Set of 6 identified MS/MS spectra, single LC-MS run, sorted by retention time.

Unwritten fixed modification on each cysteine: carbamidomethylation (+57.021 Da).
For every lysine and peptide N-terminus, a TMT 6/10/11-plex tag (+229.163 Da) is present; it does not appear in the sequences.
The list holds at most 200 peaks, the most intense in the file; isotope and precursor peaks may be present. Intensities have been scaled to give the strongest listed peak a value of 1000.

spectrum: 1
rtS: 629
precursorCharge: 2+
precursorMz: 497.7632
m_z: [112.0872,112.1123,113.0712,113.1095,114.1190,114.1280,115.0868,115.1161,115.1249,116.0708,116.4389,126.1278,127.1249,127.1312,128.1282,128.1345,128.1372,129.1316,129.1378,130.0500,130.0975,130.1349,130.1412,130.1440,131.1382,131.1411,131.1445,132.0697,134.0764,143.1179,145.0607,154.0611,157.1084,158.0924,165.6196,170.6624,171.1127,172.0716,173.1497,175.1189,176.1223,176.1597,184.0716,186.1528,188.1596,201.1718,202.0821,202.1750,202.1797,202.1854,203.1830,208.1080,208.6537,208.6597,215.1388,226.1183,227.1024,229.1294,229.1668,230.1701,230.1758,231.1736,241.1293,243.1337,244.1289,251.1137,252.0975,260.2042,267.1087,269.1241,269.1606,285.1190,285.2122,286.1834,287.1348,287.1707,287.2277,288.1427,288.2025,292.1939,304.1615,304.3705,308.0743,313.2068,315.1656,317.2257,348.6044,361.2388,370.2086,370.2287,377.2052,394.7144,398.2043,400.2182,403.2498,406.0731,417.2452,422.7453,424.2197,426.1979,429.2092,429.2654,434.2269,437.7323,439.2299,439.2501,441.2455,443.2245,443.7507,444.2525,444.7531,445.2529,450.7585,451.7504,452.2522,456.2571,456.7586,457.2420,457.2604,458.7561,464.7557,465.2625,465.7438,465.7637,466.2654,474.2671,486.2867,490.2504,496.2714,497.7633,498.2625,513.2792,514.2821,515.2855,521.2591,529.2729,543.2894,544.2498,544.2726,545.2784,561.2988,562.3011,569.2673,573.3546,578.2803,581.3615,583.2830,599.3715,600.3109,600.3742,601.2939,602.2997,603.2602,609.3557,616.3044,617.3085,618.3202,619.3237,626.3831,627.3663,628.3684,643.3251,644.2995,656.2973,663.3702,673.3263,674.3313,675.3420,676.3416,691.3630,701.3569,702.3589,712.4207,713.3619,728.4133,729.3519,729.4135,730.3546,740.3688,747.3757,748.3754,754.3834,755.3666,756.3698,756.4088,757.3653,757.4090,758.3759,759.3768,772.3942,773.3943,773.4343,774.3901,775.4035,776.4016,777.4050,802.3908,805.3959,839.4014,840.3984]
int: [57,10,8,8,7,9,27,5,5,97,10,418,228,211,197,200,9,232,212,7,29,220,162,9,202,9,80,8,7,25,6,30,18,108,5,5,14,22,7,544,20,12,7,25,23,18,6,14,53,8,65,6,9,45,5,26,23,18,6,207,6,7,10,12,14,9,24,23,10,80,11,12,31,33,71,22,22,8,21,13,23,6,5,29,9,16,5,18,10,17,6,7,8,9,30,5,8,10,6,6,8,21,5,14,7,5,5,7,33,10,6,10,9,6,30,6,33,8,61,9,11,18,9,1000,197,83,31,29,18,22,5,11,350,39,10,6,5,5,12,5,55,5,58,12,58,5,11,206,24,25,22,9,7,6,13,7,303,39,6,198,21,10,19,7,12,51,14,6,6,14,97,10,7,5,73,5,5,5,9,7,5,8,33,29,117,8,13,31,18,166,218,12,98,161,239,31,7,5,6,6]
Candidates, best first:
  M[Oxidation]GSGIER - almost certain
Peaks accounted for: 112.0872 imm(R-NH3), 126.1278 tag reporter, 127.1249 tag reporter, 127.1312 tag reporter, 128.1282 tag reporter, 128.1345 tag reporter, 128.1372 tag reporter, 129.1316 tag reporter, 129.1378 tag reporter, 130.1349 tag reporter, 130.1412 tag reporter, 130.1440 tag reporter, 131.1382 tag reporter, 131.1411 tag reporter, 131.1445 tag reporter, 157.1084 y1-H2O, 158.0924 y1-NH3, 175.1189 y1, 176.1223 y1 iso1, 184.0716 internal GSG-H2O, 202.0821 internal GSG, 230.1701 cleaved tag, 231.1736 cleaved tag iso1, 287.1348 y2-NH3, 304.1615 y2, 315.1656 internal GSGI, 370.2287 b2-CH4SO, 377.2052 b1, 400.2182 y3-NH3, 417.2452 y3, 434.2269 b2, 456.2571 y4-H2O, 457.2420 y4-NH3, 457.2604 b3-CH4SO, 465.7637 p-CH4SO^2, 466.2654 p-CH4SO^2 iso1, 474.2671 y4, 497.7633 p^2, 498.2625 p^2 iso1, 514.2821 b4-CH4SO, 515.2855 b4-CH4SO iso1, 521.2591 b3, 543.2894 y5-H2O, 544.2726 y5-NH3, 545.2784 y5-NH3 iso1, 561.2988 y5, 562.3011 y5 iso1, 578.2803 b4, 600.3109 y6-H2O, 601.2939 y6-NH3, 602.2997 y6-NH3 iso1, 618.3202 y6, 619.3237 y6 iso1, 627.3663 b5-CH4SO, 628.3684 b5-CH4SO iso1, 663.3702 a5, 691.3630 b5, 756.4088 b6-CH4SO, 757.4090 b6-CH4SO iso1, 802.3908 b6-H2O

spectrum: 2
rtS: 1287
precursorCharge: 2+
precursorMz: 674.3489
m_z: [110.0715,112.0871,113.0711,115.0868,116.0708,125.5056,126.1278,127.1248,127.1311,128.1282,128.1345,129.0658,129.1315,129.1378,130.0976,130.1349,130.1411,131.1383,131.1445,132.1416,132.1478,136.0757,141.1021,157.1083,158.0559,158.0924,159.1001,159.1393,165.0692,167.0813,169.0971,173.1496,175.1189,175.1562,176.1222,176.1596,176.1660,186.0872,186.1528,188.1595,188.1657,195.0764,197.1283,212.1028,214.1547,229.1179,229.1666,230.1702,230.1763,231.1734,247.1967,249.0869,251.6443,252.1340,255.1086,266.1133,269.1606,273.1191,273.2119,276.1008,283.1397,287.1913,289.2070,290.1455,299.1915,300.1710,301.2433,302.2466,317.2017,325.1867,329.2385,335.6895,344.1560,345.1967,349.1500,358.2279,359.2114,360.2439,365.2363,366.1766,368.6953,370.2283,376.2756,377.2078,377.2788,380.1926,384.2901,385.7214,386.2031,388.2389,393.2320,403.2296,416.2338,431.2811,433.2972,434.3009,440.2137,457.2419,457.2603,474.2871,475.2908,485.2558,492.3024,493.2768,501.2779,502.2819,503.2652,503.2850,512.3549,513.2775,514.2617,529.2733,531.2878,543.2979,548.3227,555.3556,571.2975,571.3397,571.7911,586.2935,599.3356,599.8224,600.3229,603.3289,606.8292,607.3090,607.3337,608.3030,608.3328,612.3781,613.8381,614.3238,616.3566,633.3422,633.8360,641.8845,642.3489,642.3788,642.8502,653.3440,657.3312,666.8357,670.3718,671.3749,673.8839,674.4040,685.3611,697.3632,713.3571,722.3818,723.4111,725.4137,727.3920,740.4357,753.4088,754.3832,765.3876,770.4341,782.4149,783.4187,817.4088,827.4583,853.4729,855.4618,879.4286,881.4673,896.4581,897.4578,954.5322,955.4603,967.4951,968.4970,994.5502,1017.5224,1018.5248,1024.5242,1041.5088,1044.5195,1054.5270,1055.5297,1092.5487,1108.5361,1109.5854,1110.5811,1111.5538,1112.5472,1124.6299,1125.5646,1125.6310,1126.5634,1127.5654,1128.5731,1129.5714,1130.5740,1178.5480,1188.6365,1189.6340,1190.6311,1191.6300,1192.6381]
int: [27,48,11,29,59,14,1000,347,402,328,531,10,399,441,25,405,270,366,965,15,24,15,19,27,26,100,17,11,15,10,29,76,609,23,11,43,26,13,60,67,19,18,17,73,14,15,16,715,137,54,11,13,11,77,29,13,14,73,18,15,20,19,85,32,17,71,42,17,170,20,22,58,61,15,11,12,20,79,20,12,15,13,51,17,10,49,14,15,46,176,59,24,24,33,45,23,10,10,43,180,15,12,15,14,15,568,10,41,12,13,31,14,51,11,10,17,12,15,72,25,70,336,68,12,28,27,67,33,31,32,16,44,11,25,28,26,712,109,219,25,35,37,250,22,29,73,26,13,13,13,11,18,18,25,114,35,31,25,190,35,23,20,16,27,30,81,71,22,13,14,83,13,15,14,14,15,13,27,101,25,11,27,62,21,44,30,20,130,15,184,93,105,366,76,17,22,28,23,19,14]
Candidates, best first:
  SANPAM[Oxidation]QLDR - almost certain
Peaks accounted for: 112.0871 imm(R-NH3), 126.1278 tag reporter, 127.1248 tag reporter, 127.1311 tag reporter, 128.1282 tag reporter, 128.1345 tag reporter, 129.1315 tag reporter, 129.1378 tag reporter, 130.1349 tag reporter, 130.1411 tag reporter, 131.1383 tag reporter, 131.1445 tag reporter, 132.1416 tag reporter iso1, 132.1478 tag reporter iso1, 157.1083 y1-H2O, 158.0924 y1-NH3, 175.1189 y1, 176.1222 y1 iso1, 230.1702 cleaved tag, 231.1734 cleaved tag iso1, 273.1191 y2-NH3, 283.1397 internal ANP, 289.2070 a1, 290.1455 y2, 317.2017 b1, 360.2439 a2, 366.1766 y6-H2O^2, 370.2283 b2-H2O, 386.2031 y3-NH3, 388.2389 b2, 403.2296 y3, 474.2871 a3, 475.2908 a3 iso1, 485.2558 b3-NH3, 502.2819 b3, 503.2850 b3 iso1, 513.2775 y4-H2O, 514.2617 y4-NH3, 531.2878 y4, 571.3397 a4, 599.3356 b4, 614.3238 y5-CH4SO, 642.3489 p-CH4SO^2, 642.3788 a5, 642.8502 p-CH4SO^2 iso1, 653.3440 b5-NH3, 670.3718 b5, 671.3749 b5 iso1, 685.3611 y6-CH4SO, 753.4088 b6-CH4SO, 782.4149 y7-CH4SO, 783.4187 y7-CH4SO iso1, 817.4088 b6, 881.4673 b7-CH4SO, 896.4581 y8-CH4SO, 897.4578 y8-CH4SO iso1, 967.4951 y9-CH4SO, 968.4970 y9-CH4SO iso1, 994.5502 b8-CH4SO, 1109.5854 b9-CH4SO, 1110.5811 b9-CH4SO iso1

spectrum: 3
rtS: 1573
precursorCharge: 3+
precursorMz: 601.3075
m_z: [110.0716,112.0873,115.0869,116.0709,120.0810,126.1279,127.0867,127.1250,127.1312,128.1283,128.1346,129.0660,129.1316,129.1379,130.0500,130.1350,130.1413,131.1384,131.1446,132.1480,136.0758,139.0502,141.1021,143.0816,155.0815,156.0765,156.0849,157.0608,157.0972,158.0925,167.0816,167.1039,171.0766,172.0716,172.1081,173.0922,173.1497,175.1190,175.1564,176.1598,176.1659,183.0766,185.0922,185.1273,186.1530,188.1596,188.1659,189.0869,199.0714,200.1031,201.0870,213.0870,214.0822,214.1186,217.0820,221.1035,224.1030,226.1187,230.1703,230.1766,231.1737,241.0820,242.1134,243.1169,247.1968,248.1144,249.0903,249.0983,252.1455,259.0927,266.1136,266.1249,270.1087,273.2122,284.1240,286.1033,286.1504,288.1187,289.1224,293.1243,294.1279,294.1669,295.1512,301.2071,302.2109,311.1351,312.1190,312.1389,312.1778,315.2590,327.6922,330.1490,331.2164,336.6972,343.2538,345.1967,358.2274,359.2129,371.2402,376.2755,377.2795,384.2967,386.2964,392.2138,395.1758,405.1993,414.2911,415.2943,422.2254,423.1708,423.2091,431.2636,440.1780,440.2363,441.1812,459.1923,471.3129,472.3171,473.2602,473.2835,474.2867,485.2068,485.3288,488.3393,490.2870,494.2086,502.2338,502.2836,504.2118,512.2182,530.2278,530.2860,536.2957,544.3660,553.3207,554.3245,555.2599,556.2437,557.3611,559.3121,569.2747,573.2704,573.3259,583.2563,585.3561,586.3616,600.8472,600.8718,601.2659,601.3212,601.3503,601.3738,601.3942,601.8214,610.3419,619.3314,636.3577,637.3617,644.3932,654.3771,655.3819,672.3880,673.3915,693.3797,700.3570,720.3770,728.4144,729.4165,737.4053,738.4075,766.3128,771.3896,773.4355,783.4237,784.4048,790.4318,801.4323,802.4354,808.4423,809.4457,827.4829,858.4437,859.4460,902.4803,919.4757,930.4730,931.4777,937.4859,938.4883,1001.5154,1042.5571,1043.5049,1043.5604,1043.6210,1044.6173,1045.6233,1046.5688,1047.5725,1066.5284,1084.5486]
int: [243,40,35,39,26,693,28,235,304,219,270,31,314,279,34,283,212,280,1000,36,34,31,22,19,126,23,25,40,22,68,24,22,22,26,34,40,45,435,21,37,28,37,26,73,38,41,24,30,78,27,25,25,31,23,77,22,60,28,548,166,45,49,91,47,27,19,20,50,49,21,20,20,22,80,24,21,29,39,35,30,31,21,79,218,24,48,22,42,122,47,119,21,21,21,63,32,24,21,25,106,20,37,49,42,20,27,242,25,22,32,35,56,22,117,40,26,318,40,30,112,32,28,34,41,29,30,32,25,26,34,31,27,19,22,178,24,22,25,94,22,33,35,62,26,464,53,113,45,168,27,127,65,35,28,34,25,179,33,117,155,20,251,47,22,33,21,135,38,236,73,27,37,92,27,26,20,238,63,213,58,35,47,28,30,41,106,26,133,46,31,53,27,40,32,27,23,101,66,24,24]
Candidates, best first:
  ALGNSEEATM[Oxidation]LQHR - almost certain
Peaks accounted for: 110.0716 imm(H), 112.0873 imm(R-NH3), 126.1279 tag reporter, 127.1250 tag reporter, 127.1312 tag reporter, 128.1283 tag reporter, 128.1346 tag reporter, 129.1316 tag reporter, 129.1379 tag reporter, 130.1350 tag reporter, 130.1413 tag reporter, 131.1384 tag reporter, 131.1446 tag reporter, 132.1480 tag reporter iso1, 155.0815 internal AT-H2O, 156.0849 internal AT-H2O iso1, 158.0925 y1-NH3, 172.0716 internal GN, 173.0922 internal AT, 175.1190 y1, 183.0766 internal EA-H2O, 189.0869 internal SE-CO, 199.0714 internal SE-H2O, 201.0870 internal EA, 217.0820 internal SE, 230.1703 cleaved tag, 231.1737 cleaved tag iso1, 241.0820 internal EE-H2O, 249.0903 internal TM[Oxidation], 259.0927 internal EE, 266.1249 internal QH, 273.2122 a1, 294.1669 y2-H2O, 295.1512 y2-NH3, 301.2071 b1, 302.2109 b1 iso1, 312.1778 y2, 386.2964 a2, 414.2911 b2, 415.2943 b2 iso1, 422.2254 y3-H2O, 423.2091 y3-NH3, 440.2363 y3, 471.3129 b3, 472.3171 b3 iso1, 536.2957 y4-NH3, 553.3207 y4, 554.3245 y4 iso1, 557.3611 a4, 585.3561 b4, 586.3616 b4 iso1, 636.3577 y5-CH4SO, 637.3617 y5-CH4SO iso1, 644.3932 a5, 654.3771 b5-H2O, 655.3819 b5-H2O iso1, 672.3880 b5, 673.3915 b5 iso1, 700.3570 y5, 737.4053 y6-CH4SO, 738.4075 y6-CH4SO iso1, 773.4355 a6, 783.4237 b6-H2O, 784.4048 b6-NH3, 801.4323 b6, 802.4354 b6 iso1, 808.4423 y7-CH4SO, 809.4457 y7-CH4SO iso1, 902.4803 a7, 930.4730 b7, 931.4777 b7 iso1, 937.4859 y8-CH4SO, 938.4883 y8-CH4SO iso1, 1001.5154 b8, 1066.5284 y9-CH4SO, 1084.5486 b9-H2O

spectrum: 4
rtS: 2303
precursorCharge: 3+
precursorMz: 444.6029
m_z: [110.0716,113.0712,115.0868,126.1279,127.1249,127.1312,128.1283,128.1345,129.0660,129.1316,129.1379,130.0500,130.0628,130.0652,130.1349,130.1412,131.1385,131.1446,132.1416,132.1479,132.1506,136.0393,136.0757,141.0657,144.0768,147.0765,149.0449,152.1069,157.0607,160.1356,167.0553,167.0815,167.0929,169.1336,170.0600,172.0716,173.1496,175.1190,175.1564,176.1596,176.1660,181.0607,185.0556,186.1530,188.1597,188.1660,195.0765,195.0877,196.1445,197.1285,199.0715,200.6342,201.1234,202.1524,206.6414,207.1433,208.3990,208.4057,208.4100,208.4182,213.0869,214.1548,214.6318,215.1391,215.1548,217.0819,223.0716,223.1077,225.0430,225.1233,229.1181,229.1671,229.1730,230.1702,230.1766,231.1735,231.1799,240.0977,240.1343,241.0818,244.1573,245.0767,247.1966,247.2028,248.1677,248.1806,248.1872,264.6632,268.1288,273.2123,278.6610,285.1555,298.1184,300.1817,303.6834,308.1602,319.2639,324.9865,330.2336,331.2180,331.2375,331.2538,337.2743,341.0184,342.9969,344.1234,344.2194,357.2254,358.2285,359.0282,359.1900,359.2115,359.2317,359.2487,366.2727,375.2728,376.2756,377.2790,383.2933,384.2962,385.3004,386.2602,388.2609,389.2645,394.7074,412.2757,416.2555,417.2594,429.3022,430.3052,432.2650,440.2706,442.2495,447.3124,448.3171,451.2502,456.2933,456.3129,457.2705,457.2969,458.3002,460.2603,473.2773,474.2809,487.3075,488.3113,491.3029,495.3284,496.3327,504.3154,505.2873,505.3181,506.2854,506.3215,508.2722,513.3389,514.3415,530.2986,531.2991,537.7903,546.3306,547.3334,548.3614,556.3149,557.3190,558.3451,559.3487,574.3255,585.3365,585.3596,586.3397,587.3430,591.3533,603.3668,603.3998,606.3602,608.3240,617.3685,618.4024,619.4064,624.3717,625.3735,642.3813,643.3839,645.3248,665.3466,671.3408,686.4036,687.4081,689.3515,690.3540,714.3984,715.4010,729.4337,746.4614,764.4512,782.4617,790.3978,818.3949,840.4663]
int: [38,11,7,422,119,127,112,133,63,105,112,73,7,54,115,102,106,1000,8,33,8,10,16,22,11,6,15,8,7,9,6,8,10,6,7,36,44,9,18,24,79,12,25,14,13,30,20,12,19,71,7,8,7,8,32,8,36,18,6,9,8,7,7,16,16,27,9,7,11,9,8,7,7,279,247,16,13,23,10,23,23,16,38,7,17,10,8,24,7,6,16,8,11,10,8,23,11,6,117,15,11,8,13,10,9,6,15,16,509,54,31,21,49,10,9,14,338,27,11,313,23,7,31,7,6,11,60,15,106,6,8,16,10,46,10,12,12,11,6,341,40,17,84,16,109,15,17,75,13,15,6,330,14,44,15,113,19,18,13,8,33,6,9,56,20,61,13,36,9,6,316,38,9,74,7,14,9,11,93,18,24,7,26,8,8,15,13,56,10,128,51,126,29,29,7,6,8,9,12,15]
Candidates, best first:
  QVEQLEK - almost certain
Peaks accounted for: 126.1279 tag reporter, 127.1249 tag reporter, 127.1312 tag reporter, 128.1283 tag reporter, 128.1345 tag reporter, 129.1316 tag reporter, 129.1379 tag reporter, 130.1349 tag reporter, 130.1412 tag reporter, 131.1385 tag reporter, 131.1446 tag reporter, 132.1416 tag reporter iso1, 132.1479 tag reporter iso1, 201.1234 internal VE-CO, 229.1181 internal VE, 230.1702 cleaved tag, 231.1735 cleaved tag iso1, 244.1573 y2-H2O^2, 330.2336 a1, 331.2375 a1 iso1, 358.2285 b1, 359.2487 y1-NH3, 376.2756 y1, 377.2790 y1 iso1, 429.3022 a2, 430.3052 a2 iso1, 440.2706 b2-NH3, 457.2969 b2, 458.3002 b2 iso1, 487.3075 y2-H2O, 488.3113 y2-H2O iso1, 505.3181 y2, 506.3215 y2 iso1, 558.3451 a3, 559.3487 a3 iso1, 586.3397 b3, 587.3430 b3 iso1, 618.4024 y3, 619.4064 y3 iso1, 686.4036 a4, 687.4081 a4 iso1, 714.3984 b4, 715.4010 b4 iso1, 729.4337 y4-NH3, 746.4614 y4

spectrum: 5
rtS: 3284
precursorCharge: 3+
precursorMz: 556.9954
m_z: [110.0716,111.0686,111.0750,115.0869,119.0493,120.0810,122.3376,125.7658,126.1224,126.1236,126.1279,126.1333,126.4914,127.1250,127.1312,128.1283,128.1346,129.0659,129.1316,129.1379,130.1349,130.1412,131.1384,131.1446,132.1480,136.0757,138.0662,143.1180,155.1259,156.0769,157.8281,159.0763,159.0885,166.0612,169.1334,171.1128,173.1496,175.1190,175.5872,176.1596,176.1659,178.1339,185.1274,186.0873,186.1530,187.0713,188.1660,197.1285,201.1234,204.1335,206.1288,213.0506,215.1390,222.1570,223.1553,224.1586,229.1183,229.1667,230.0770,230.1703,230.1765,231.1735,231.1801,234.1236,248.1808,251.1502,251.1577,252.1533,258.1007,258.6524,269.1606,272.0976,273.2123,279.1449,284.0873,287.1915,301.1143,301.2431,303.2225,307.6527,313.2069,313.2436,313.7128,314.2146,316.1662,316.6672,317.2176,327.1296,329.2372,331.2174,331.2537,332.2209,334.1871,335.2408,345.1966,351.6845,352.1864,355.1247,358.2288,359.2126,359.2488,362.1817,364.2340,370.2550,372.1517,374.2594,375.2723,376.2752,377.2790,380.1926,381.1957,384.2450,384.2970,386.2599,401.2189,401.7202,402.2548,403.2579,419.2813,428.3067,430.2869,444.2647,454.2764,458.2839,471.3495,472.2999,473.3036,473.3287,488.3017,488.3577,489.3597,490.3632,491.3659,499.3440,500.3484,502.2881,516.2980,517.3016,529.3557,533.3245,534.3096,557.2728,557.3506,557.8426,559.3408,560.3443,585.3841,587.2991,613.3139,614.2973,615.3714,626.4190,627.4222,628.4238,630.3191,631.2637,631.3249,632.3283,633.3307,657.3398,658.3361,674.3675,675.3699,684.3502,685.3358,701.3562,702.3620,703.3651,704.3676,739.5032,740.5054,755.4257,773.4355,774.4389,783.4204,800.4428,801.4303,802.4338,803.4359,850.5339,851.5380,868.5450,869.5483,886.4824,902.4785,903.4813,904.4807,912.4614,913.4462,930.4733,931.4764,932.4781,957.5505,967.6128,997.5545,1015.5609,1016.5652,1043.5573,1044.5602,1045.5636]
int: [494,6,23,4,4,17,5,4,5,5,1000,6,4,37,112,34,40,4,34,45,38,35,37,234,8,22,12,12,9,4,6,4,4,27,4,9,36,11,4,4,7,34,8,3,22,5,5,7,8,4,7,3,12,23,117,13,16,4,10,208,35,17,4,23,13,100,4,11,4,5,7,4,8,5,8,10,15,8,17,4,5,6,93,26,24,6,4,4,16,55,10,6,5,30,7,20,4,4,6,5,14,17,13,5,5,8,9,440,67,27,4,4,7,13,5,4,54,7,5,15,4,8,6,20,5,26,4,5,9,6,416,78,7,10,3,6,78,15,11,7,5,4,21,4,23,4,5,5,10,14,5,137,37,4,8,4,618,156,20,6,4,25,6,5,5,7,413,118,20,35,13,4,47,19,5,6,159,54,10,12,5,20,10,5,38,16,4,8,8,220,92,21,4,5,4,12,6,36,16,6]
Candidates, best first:
  TANDAVELHIK - almost certain
Peaks accounted for: 110.0716 imm(H), 111.0750 imm(H) iso1, 126.1224 tag reporter, 126.1236 tag reporter, 126.1279 tag reporter, 126.1333 tag reporter, 127.1250 tag reporter, 127.1312 tag reporter, 128.1283 tag reporter, 128.1346 tag reporter, 129.1316 tag reporter, 129.1379 tag reporter, 130.1349 tag reporter, 130.1412 tag reporter, 131.1384 tag reporter, 131.1446 tag reporter, 132.1480 tag reporter iso1, 143.1180 internal AV-CO, 159.0763 internal DA-CO, 171.1128 internal AV, 186.0873 internal AN, 187.0713 internal DA, 201.1234 internal VE-CO, 223.1553 internal LH-CO, 224.1586 internal LH-CO iso1, 229.1183 internal VE, 230.0770 internal ND, 230.1703 cleaved tag, 231.1735 cleaved tag iso1, 251.1502 internal LH, 252.1533 internal LH iso1, 301.1143 internal AND, 303.2225 a1, 313.7128 y3^2, 314.2146 y3^2 iso1, 331.2174 b1, 332.2209 b1 iso1, 359.2488 y1-NH3, 362.1817 internal ELH-H2O, 364.2340 internal LHI, 370.2550 y4^2, 372.1517 internal ANDA, 374.2594 a2, 376.2752 y1, 377.2790 y1 iso1, 380.1926 internal ELH, 381.1957 internal ELH iso1, 384.2450 b2-H2O, 402.2548 b2, 403.2579 b2 iso1, 471.3495 y2-H2O, 488.3017 a3, 489.3597 y2, 490.3632 y2 iso1, 491.3659 y2 iso2, 516.2980 b3, 517.3016 b3 iso1, 613.3139 b4-H2O, 614.2973 b4-NH3, 626.4190 y3, 627.4222 y3 iso1, 628.4238 y3 iso2, 631.3249 b4, 632.3283 b4 iso1, 633.3307 b4 iso2, 674.3675 a5, 675.3699 a5 iso1, 684.3502 b5-H2O, 685.3358 b5-NH3, 702.3620 b5, 703.3651 b5 iso1, 704.3676 b5 iso2, 739.5032 y4, 740.5054 y4 iso1, 773.4355 a6, 774.4389 a6 iso1, 783.4204 b6-H2O, 801.4303 b6, 802.4338 b6 iso1, 803.4359 b6 iso2, 850.5339 y5-H2O, 851.5380 y5-H2O iso1, 868.5450 y5, 869.5483 y5 iso1, 902.4785 a7, 903.4813 a7 iso1, 904.4807 a7 iso2, 912.4614 b7-H2O, 913.4462 b7-NH3, 930.4733 b7, 931.4764 b7 iso1, 932.4781 b7 iso2, 967.6128 y6, 1015.5609 a8, 1016.5652 a8 iso1, 1043.5573 b8, 1044.5602 b8 iso1, 1045.5636 b8 iso2

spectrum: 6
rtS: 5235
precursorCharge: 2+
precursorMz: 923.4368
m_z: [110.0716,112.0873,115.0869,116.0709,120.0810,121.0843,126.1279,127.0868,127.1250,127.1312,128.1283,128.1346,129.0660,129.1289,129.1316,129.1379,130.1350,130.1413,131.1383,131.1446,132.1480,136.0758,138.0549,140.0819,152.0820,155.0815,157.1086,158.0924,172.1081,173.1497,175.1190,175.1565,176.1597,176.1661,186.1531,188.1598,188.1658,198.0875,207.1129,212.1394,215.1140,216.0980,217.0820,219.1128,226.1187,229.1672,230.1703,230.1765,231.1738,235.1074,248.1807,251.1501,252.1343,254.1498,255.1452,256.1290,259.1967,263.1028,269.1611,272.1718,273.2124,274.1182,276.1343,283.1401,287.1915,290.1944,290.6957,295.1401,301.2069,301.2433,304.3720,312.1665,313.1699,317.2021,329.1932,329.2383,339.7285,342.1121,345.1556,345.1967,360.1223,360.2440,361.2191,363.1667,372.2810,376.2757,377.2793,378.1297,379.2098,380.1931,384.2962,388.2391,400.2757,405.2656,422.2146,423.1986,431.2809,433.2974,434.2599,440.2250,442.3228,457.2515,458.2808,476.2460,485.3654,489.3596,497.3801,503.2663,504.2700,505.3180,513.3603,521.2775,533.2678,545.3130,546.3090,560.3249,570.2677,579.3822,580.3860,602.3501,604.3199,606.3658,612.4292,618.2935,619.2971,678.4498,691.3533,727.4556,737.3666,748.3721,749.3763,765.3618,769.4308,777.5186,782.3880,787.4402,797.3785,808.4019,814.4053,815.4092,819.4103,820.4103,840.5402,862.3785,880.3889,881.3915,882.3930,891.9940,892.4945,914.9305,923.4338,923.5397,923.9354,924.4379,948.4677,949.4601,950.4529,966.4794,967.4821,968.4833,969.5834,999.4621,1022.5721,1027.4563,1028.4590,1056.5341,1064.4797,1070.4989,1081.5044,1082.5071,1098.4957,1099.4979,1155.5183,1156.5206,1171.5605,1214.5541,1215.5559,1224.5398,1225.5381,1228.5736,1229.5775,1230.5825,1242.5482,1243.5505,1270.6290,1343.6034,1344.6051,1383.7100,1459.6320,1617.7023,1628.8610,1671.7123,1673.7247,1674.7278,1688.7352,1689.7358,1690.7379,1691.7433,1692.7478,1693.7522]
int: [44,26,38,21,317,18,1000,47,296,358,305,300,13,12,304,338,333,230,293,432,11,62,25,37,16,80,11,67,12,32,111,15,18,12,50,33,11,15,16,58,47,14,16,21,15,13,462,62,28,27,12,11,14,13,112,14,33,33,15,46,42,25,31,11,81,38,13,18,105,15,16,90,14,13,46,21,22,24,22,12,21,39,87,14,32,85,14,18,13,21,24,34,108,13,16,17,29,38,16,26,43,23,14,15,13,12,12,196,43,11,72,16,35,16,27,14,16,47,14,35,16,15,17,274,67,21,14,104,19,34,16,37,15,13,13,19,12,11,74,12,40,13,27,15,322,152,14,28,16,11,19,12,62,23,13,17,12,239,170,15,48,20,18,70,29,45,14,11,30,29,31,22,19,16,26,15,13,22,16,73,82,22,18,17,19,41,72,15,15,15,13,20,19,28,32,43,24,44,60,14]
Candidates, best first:
  GTDDFDFAGSFQGPR - almost certain
Peaks accounted for: 112.0873 imm(R-NH3), 120.0810 imm(F), 121.0843 imm(F) iso1, 126.1279 tag reporter, 127.0868 internal GP-CO, 127.1250 tag reporter, 127.1312 tag reporter, 128.1283 tag reporter, 128.1346 tag reporter, 129.0660 internal AG, 129.1289 tag reporter, 129.1316 tag reporter, 129.1379 tag reporter, 130.1350 tag reporter, 130.1413 tag reporter, 131.1383 tag reporter, 131.1446 tag reporter, 132.1480 tag reporter iso1, 155.0815 internal GP, 157.1086 y1-H2O, 158.0924 y1-NH3, 175.1190 y1, 198.0875 internal AGS-H2O, 207.1129 internal SF-CO, 216.0980 internal AGS, 217.0820 internal TD, 219.1128 internal FA, 230.1703 cleaved tag, 231.1738 cleaved tag iso1, 235.1074 internal SF, 255.1452 y2-NH3, 259.1967 a1, 263.1028 internal DF, 272.1718 y2, 276.1343 internal FQ, 283.1401 internal QGP, 287.1915 b1, 312.1665 y3-NH3, 313.1699 y3-NH3 iso1, 329.1932 y3, 345.1556 internal SFQ-H2O, 360.2440 a2, 363.1667 internal SFQ, 378.1297 internal DDF, 388.2391 b2, 440.2250 y4-NH3, 457.2515 y4, 503.2663 b3, 504.2700 b3 iso1, 604.3199 y5, 618.2935 b4, 619.2971 b4 iso1, 691.3533 y6, 737.3666 a5, 748.3721 y7, 749.3763 y7 iso1, 765.3618 b5, 819.4103 y8, 820.4103 y8 iso1, 862.3785 b6-H2O, 880.3889 b6, 881.3915 b6 iso1, 882.3930 b6 iso2, 923.4338 p^2, 948.4677 y9-H2O, 949.4601 y9-NH3, 966.4794 y9, 967.4821 y9 iso1, 968.4833 y9 iso2, 999.4621 a7, 1027.4563 b7, 1028.4590 b7 iso1, 1064.4797 y10-NH3, 1070.4989 a8, 1081.5044 y10, 1082.5071 y10 iso1, 1098.4957 b8, 1099.4979 b8 iso1, 1155.5183 b9, 1156.5206 b9 iso1, 1214.5541 a10, 1215.5559 a10 iso1, 1224.5398 b10-H2O, 1225.5381 b10-H2O iso1, 1228.5736 y11, 1229.5775 y11 iso1, 1230.5825 y11 iso2, 1242.5482 b10, 1243.5505 b10 iso1, 1343.6034 y12

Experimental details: Sample origin: Homo sapiens. The sample: run type: fraction series; material: cells; fraction: 3. For digestion, trypsin was used. Recorded with HCD fragmentation (instrument: Q Exactive HF).